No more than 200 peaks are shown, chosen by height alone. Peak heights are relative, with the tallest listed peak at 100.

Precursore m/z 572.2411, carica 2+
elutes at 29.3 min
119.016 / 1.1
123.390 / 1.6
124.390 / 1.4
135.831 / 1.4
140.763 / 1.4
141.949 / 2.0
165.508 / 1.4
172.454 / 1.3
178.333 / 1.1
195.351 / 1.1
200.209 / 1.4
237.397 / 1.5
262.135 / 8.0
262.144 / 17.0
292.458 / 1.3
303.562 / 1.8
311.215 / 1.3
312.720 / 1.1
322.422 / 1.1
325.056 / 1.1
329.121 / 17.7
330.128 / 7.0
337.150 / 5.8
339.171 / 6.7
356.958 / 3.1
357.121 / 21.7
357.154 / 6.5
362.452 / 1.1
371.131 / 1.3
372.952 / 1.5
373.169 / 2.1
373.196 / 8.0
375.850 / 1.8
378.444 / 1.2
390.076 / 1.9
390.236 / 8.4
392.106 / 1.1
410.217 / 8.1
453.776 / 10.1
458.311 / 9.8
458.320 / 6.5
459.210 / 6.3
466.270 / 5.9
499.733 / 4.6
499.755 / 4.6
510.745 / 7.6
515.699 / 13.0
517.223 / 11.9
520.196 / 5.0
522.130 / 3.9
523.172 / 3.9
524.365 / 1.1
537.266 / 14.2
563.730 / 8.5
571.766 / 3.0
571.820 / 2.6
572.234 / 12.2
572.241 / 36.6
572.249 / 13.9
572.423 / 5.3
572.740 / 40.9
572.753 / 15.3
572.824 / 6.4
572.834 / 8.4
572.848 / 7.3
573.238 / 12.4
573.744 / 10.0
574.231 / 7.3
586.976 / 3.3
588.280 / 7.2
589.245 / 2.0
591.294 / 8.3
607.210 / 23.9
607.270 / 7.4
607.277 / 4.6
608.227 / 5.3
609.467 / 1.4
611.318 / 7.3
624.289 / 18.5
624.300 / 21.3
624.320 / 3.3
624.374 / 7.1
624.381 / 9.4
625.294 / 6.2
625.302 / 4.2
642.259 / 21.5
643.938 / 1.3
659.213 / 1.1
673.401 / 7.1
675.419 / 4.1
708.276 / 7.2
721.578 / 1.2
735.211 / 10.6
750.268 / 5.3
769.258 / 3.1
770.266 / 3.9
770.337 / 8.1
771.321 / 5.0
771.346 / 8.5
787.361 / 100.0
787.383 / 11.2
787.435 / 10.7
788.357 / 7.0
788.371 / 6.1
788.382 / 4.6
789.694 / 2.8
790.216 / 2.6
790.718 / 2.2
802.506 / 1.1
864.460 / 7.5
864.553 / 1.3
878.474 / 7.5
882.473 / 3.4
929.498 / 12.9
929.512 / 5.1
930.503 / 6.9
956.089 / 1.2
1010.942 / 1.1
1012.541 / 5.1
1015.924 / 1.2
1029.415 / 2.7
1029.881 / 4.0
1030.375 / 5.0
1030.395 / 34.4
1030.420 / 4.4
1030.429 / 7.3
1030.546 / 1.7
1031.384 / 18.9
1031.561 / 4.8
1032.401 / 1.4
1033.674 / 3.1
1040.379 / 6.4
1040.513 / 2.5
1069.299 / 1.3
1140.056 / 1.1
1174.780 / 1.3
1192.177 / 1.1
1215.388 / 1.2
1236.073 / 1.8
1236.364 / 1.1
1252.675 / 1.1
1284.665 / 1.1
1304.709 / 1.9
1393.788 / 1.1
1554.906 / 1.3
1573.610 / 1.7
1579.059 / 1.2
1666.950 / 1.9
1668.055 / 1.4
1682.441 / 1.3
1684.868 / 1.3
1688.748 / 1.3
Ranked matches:
1) LY(ph)YSFQDK [99%]
Chemical formula: C51H71N10O18P
Theoretical neutral mass: 1142.4685 Da
Error: -0.8 ppm
Bonds covered: 5 of 7
Residues whose order the peaks leave open: F5-Q6, D7-K8
Matched peaks: y2+ (262.14), b2+ (357.12), y3-NH3+ (373.17), y7++ (515.70), y4+ (537.27), prec-NH3++ (563.73), prec++ (572.24), prec++ iso1 (572.74), b4+ (607.21), y5-NH3+ (607.27), y5+ (624.30), y6-NH3+ (770.34), y6+ (787.36), y6+ iso1 (788.36), y7+ (1030.40)

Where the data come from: Sample source (organism): Homo sapiens. Experimental condition: strain: HEK293T; material: cell lysate; extract: TiO2 phosphopeptide enrichment. Digest: trypsin.